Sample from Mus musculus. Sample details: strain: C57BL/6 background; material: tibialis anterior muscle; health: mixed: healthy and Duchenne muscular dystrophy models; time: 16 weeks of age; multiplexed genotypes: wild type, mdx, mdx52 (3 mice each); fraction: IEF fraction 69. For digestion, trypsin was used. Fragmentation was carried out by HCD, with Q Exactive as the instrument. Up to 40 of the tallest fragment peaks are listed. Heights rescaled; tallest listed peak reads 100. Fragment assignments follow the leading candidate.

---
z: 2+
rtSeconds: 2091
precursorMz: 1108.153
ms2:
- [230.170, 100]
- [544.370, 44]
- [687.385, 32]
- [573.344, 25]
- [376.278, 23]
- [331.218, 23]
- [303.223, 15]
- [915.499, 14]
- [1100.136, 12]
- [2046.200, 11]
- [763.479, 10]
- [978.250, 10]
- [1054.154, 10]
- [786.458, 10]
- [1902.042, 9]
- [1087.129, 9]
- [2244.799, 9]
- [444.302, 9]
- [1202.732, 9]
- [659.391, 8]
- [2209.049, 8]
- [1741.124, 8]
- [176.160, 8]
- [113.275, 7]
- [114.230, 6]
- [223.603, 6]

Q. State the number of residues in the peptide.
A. Number of residues: 14.

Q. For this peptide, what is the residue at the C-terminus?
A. Lysine, K.

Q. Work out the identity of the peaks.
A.
ion	m/z
tag ion	230.170
a1	303.223
b1	331.218
y1	376.278
b2	444.302
y3	544.370
b3	573.344
a4	659.391
b4	687.385
b5	786.458
b6	915.499

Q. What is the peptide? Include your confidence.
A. [TMT6plex]-TLENVEVNGEK[TMT6plex]PAK[TMT6plex]
Confidence: confident, 99%

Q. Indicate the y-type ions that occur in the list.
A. y1 and y3.

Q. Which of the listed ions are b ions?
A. b1, b2, b3, b4, b5 and b6.

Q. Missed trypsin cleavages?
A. No missed sites.

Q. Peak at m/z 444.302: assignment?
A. Ion: b2. m/z: 444.302. Corresponds to the first 2 residues (TL), charge 1+.